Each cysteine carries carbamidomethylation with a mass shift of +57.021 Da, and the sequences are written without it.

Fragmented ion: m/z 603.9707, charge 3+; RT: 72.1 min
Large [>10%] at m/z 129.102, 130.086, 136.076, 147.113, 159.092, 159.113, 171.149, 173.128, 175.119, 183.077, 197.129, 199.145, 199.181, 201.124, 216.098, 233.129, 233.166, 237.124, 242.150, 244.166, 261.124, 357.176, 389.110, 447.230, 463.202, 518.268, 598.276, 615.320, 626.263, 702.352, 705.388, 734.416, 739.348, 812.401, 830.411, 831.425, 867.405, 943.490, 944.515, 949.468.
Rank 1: PYMAYLQIQSPAGQSR
Confidence: near certain
Modified residues: none; Precursor error: +1.3 ppm; Order not fixed by the main ion series: P1-Y2, M3-A4, G13-S15
Ions assigned:
136.076: imm Y
175.119: y1
216.098: int. QS
233.129: a2
242.150: int. LQ
261.124: b2
447.230: y4
463.202: b4
518.268: y5
615.320: y6
626.263: b5
702.352: y7
739.348: b6
812.401: y8-H2O
830.411: y8
867.405: b7
943.490: y9

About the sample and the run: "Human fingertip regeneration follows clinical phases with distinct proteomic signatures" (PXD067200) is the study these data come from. Sample: Homo sapiens. Experimental condition: material: wound fluid; clinical group: fingertip amputation wound; treatment: silicone finger cap. Peptides were produced with trypsin as the protease. Instrument for these spectra: Q Exactive HF.